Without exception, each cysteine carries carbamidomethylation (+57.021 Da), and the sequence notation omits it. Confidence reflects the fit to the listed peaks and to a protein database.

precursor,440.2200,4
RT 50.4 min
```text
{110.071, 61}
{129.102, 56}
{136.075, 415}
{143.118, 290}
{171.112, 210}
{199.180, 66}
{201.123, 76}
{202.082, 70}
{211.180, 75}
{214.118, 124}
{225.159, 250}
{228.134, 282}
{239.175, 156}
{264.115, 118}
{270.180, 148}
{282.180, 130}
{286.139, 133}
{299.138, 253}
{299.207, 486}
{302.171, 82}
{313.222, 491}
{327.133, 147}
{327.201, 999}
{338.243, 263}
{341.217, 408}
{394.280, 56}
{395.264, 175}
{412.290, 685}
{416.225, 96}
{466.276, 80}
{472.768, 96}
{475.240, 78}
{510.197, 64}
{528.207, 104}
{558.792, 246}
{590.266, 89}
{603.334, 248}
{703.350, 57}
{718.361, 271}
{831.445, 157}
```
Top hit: YYNSIGDIIDHYRK selected as M+1
Confidence: 90%
Modifications: none | Formula: C80H117N21O24 | Monoisotopic mass: 1755.8580 Da | Share of listed intensity explained: 30% | From protein: Ras GTPase-activating protein 1 (RASA1, P20936) | Location: 415-428 | Taxon: Homo sapiens | Order taken from the database: N3-S4, G6-D7, Y12-K14
Marked peaks: y3 at 466.28, y4 at 603.33, y4^2 at 302.17, y5 at 718.36, y6 at 831.45, y6^2 at 416.23, y7^2 at 472.77, y9^2 at 558.79, b2 at 327.13, b4 at 528.21, y1-H2O at 129.10, b4-H2O at 510.20, a2 at 299.14, int. IGD at 286.14, immonium H at 110.07, immonium Y at 136.08

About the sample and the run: The biological material was derived from Homo sapiens. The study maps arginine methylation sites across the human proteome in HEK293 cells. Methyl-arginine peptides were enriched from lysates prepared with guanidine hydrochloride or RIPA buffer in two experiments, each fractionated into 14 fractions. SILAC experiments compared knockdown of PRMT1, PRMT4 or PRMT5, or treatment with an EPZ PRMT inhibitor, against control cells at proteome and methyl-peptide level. Conditions of this sample: strain: HEK293; material: cells; extract: total proteome; method: SILAC labelling; fraction: 08. Proteins were cut into peptides with trypsin. Fragmentation technique: HCD.